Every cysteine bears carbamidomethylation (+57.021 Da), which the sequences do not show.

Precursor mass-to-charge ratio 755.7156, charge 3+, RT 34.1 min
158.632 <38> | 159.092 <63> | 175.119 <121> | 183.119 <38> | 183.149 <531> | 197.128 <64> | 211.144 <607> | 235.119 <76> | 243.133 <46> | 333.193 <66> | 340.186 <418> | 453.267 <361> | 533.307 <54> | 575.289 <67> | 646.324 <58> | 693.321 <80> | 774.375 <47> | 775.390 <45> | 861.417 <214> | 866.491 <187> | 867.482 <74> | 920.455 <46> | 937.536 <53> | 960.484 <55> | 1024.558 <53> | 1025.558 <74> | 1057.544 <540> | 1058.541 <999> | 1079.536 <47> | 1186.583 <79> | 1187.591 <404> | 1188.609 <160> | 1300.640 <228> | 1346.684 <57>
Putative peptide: KATSSAM[Oxidation]VQSAYSAPHVTVWK
Match probability: 0.90
Modified residues: oxidation on M7
Chemical formula: C100H157N27O31S
Cleavages seen: 7 of 20
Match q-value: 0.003
Peak labels:
159.092 immonium W
333.193 y2
533.307 y4
693.321 b7
774.375 b8-H2O
866.491 y7
920.455 b9
937.536 y8
1024.558 y9

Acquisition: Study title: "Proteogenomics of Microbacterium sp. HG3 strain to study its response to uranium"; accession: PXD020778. The sample was sourced from Microbacterium sp. Sample conditions: strain: HG3. Proteins were subjected to digestion with trypsin. The mass spectrometer was Q Exactive HF.